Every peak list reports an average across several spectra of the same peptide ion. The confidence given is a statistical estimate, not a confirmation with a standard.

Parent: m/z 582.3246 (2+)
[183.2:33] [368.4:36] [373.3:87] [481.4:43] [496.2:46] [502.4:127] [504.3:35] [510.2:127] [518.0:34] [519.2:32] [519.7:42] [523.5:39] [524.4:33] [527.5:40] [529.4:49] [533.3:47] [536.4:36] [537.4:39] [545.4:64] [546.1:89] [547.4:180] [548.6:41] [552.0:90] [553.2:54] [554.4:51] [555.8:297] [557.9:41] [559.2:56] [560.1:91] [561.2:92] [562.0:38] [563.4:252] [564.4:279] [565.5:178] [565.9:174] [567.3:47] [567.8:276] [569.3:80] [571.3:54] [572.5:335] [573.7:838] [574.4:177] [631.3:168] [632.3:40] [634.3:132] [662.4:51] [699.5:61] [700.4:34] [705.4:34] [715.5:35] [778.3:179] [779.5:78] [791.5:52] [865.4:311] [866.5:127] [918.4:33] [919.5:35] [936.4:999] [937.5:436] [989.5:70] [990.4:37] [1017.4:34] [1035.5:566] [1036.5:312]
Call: KVASFEEVVR, probability 99%
Modified residues: none; Chemical formula: C52H86N14O16; Theoretical neutral mass: 1162.6346 Da; Explained intensity: 54%; Taxon: Rattus norvegicus; Order not shown by the fragments: none
Ion assignments: y3 at 373.3, y4 at 502.4, b5 at 533.3, precursor-H2O++ at 573.7, y5 at 631.3, y5 isotope at 632.3, a6 at 634.3, b6 at 662.4, y6 at 778.3, b7 at 791.5, y7 at 865.4, y7 isotope at 866.5, y8-H2O at 918.4, y8-NH3 at 919.5, y8 at 936.4, y8 isotope at 937.5, b9 at 989.5, b9 isotope at 990.4, y9-H2O at 1017.4, y9 at 1035.5, y9 isotope at 1036.5

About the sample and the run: The analysed material came from Rattus norvegicus. Peptide fragmentation: CID. Fragments were measured at unit resolution, so match them within 0.5 m/z.